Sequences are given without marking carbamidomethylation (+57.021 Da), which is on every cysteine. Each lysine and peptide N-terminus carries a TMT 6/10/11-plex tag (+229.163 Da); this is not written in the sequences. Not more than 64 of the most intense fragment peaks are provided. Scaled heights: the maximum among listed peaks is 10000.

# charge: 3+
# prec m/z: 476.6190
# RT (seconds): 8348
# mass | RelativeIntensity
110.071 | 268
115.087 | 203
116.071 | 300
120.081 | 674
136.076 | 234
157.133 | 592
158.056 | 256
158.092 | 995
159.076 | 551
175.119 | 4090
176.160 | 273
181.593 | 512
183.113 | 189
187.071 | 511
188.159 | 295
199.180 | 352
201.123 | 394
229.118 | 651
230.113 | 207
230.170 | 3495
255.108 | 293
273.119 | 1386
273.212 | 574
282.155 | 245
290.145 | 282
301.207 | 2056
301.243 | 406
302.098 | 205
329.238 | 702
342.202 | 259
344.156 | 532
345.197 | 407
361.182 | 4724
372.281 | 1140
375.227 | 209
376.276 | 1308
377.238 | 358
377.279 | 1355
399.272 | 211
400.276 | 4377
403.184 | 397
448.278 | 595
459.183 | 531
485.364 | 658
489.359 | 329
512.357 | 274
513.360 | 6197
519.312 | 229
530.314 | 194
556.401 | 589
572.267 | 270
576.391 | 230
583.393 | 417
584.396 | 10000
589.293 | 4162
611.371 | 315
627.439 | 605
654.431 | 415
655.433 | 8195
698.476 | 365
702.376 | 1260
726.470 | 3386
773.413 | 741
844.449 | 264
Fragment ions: 175.12 (y1 +R), 290.15 (y2 +D), 361.18 (y3 +A), 589.29 (y5 +LD), 702.38 (y6 +I), 773.41 (y7 +A), 844.45 (y8 +A), 301.21 (b1 +A), 400.28 (b2 +V), 513.36 (b3 +L), 584.40 (b4 +A), 655.43 (b5 +A), 726.47 (b6 +A), 158.09 (y1-NH3), 273.12 (y2-NH3), 344.16 (y3-NH3), 459.18 (y4-NH3), 572.27 (y5-NH3), 273.21 (a1), 372.28 (a2), 485.36 (a3), 556.40 (a4), 627.44 (a5), 698.48 (a6), 159.08 (internal DA-CO), 187.07 (internal DA), 201.12 (internal LD-CO), 229.12 (internal LD), 302.10 (internal DAD), 342.20 (internal ILD), 230.17 (cleaved tag)
Leading candidate: AVLAAAILDADR 0.99
Modifications: only the fixed ones | Elemental formula: C60[13C]4H111N16[15N]O19 | Intensity explained: 83% | Cleavages seen: 10 of 11 | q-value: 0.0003 | Observed mass: 1426.835 Da | Order taken from the database: L8-D9

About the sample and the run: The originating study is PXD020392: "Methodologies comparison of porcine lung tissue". The sample was prepared from Sus scrofa domesticus. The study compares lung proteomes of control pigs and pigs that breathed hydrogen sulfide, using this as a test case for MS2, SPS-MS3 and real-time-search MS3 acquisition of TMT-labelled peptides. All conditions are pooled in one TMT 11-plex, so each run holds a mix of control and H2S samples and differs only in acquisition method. Experimental condition: material: lung tissue; tmt mix: control and hydrogen sulfide inhalation lung samples; fraction: fraction 4. Digestion enzyme: trypsin. MS2 spectra: HCD, acquired on Orbitrap Fusion Lumos.